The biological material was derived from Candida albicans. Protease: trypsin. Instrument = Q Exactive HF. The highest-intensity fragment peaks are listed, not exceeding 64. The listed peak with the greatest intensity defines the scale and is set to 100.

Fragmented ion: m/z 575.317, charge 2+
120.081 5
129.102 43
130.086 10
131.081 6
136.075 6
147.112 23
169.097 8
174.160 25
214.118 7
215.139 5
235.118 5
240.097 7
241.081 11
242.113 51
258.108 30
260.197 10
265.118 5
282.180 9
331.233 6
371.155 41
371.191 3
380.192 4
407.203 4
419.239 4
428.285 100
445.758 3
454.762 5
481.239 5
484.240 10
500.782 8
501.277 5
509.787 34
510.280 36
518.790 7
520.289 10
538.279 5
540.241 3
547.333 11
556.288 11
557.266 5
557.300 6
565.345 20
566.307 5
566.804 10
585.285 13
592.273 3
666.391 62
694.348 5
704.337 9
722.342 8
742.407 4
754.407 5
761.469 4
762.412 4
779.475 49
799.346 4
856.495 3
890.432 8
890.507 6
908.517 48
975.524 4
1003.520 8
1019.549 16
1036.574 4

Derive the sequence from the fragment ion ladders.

A precursor at m/z 575.317 with charge 2+ means a neutral mass of 1148.619 Da.

The y ladder begins at 19.018 (water plus a proton) and is read from the C-terminus:
y1 147.112: +128.094 = K
y2 260.197: +113.085 = L/I
y3 331.233: +71.036 = A
y4 428.285: +97.052 = P
y5 565.345: +137.060 = H
y6 666.391: +101.046 = T
y7 779.475: +113.084 = L/I
y8 908.517: +129.042 = E
y9 1036.574: +128.057 = Q
Intact peptide (MH+) less the final y ion: 113.05 = A with the terminal +42.01

Start at 1.007 (a proton) and follow the b series from the N-terminus:
b ion 242.113: +241.106 = unidentified residues
b ion 371.155: +129.042 = E
b ion 484.240: +113.085 = L/I
b ion 585.285: +101.045 = T
b ion 722.342: +137.057 = H
b ion 890.432: +168.090 = a mass that would fit A + P
b ion 1003.520: +113.088 = L/I
Gap from the last b ion to MH+ - H2O: 128.10 = K

It matches [+42.0106]-AQELTHPAIK, which is 1148.619 Da by calculation. Caveat: nothing in these steps tells L from I.

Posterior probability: 0.99
Annotated peaks:
147.112 y1
260.197 y2
331.233 y3
428.285 y4
565.345 y5
666.391 y6
779.475 y7
908.517 y8
454.762 y8(2+)
1036.574 y9
518.790 y9(2+)
242.113 b2
371.155 b3
484.240 b4
585.285 b5
722.342 b6
890.432 b8
1003.520 b9
129.102 y1-H2O
130.086 y1-NH3
761.469 y7-H2O
890.507 y8-H2O
445.758 y8-H2O(2+)
1019.549 y9-NH3
509.787 y9-H2O(2+)
510.280 y9-NH3(2+)
704.337 b6-H2O
214.118 a2
694.348 a6
975.524 a9
566.307 precursor-H2O(2+)
566.804 precursor-NH3(2+)
169.097 internal PA
215.139 internal LT
235.118 internal HP
240.097 internal QE-H2O
258.108 internal QE
282.180 internal PAI
371.191 internal QEL
407.203 internal THPA
419.239 internal HPAI
481.239 internal ELTH